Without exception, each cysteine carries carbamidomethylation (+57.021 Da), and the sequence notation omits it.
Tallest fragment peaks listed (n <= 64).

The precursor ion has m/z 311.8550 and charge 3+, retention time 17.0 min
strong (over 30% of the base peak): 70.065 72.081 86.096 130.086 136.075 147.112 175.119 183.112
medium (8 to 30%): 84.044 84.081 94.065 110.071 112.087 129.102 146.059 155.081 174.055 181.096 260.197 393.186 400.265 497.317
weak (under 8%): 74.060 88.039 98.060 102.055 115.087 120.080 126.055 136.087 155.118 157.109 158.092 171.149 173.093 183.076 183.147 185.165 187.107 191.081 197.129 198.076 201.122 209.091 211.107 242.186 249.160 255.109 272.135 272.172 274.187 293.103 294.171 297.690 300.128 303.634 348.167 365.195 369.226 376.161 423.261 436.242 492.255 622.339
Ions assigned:
- 70.065: immonium P
- 74.060: y1²⁺
- 84.044: immonium E-H2O
- 84.081: immonium K-NH3
- 86.096: immonium L/I
- 102.055: a1
- 112.087: immonium R-NH3
- 129.102: y1-H2O
- 130.086: y1-NH3
- 147.112: y1
- 209.091: b2-H2O
- 249.160: y4²⁺
- 297.690: y5²⁺
- 400.265: y3
- 497.317: y4
Candidates:
1) EPLPPPRK: 0.90
Mods: none
Elemental formula: C43H72N12O11
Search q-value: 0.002
Residues whose order the peaks leave open: E1-L3, P6-R7

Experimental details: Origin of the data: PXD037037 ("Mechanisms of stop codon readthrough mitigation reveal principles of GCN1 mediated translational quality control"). Species in the dataset: Caenorhabditis elegans and Homo sapiens. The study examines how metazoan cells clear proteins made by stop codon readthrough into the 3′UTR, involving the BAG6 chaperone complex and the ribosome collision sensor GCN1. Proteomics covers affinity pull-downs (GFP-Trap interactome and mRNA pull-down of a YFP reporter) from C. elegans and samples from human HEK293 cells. Enzyme: trypsin. Fragmentation by HCD; spectra measured on Q Exactive HF.